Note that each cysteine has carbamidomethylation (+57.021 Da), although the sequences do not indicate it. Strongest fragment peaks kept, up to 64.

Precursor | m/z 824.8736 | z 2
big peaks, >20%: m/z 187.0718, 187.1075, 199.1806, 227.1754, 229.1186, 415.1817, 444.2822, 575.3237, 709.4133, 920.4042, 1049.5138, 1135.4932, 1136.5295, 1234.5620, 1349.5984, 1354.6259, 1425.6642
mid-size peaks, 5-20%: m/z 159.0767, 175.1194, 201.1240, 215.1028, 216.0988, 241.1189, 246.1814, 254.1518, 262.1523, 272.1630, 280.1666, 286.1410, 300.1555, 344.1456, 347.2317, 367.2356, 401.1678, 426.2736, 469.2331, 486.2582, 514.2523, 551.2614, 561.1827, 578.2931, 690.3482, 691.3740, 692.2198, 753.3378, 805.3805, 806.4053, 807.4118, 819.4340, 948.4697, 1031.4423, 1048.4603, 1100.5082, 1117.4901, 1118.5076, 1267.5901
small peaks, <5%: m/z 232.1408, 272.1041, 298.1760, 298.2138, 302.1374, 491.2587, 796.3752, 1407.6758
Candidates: {"ADIDVSQDDDMPTVK": 0.99}
Elemental formula: C67H109N17O29S
Calculated mass: 1647.7298 Da
Intensity explained: 59%
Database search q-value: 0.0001
From protein: Gephyrin (BmGphn, A0A2Z6BY24)
Location: 551-565
Residues the ladder does not order: A1-D2, V14-K15
Peak identities: 159.0767 (a2) | 187.0718 (b2) | 187.1075 (internal-VS) | 201.1240 (internal-TV) | 215.1028 (internal-DV) | 216.0988 (internal-SQ) | 229.1186 (internal-DI) | 246.1814 (y2) | 272.1630 (a3) | 280.1666 (internal-PTV-H2O) | 298.1760 (internal-PTV) | 300.1555 (b3) | 302.1374 (internal-DVS) | 344.1456 (internal-DID) | 347.2317 (y3) | 415.1817 (b4) | 426.2736 (y4-H2O) | 444.2822 (y4) | 486.2582 (a5) | 514.2523 (b5) | 575.3237 (y5) | 690.3482 (y6) | 805.3805 (y7) | 920.4042 (y8) | 1031.4423 (y9-NH3) | 1048.4603 (y9) | 1117.4901 (y10-H2O) | 1135.4932 (y10) | 1234.5620 (y11) | 1349.5984 (y12)

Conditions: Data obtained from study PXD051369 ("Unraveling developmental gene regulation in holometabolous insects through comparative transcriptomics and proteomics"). Taxon: Bombyx mori. The enzyme used for digestion was trypsin. MS2 spectra: HCD, acquired on Orbitrap Exploris 480.